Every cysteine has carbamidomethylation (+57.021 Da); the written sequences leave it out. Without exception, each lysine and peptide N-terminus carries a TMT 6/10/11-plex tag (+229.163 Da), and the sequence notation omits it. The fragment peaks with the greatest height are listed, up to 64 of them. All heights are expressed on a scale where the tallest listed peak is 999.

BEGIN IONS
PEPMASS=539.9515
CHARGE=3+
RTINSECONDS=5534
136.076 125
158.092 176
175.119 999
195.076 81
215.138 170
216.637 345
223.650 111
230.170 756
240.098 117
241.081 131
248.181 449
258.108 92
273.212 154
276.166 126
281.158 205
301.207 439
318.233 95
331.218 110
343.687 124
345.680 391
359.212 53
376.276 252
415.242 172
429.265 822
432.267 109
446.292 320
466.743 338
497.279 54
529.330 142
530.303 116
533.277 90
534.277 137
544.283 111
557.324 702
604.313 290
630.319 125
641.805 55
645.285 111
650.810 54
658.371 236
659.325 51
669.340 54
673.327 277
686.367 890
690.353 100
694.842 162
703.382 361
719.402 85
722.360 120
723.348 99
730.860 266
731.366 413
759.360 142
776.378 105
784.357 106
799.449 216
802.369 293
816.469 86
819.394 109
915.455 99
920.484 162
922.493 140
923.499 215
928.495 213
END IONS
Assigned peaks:
  175.119 y1
  331.218 y2
  432.267 y3
  216.637 y3++
  281.158 y4++
  690.353 y5
  345.680 y5++
  819.394 y6
  466.743 y7++
  659.325 y10++
  301.207 b1
  429.265 b2
  557.324 b3
  686.367 b4
  799.449 b5
  928.495 b6
  722.360 b10++
  158.092 y1-NH3
  415.242 y3-NH3
  544.283 y4-NH3
  673.327 y5-NH3
  802.369 y6-NH3
  915.455 y7-NH3
  650.810 y10-NH3++
  669.340 b4-NH3
  273.212 a1
  529.330 a3
  658.371 a4
  534.277 prec-NH3+++
  240.098 internal QE-H2O
  258.108 internal QE
  230.170 intact tag
Proposed peptide: AQQELEEQ[Deamidated]TRR (99%)
Precursor mass error: +0.4 ppm; Intensity explained: 63%; Cleavages seen: 10 of 10; Protein: Moesin (MSN, P26038); Position in protein: 361-371; Observed mass: 1616.833 Da

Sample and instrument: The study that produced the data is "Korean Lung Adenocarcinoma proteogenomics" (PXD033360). The material is from Homo sapiens. Sample details: material: lung tissue; clinical group: never-smoker lung adenocarcinoma without EGFR or ALK alteration; extract: tryptic peptides, high-pH reversed-phase fraction, global proteome; fraction: 22. Digest: trypsin. Acquisition: HCD on Q Exactive.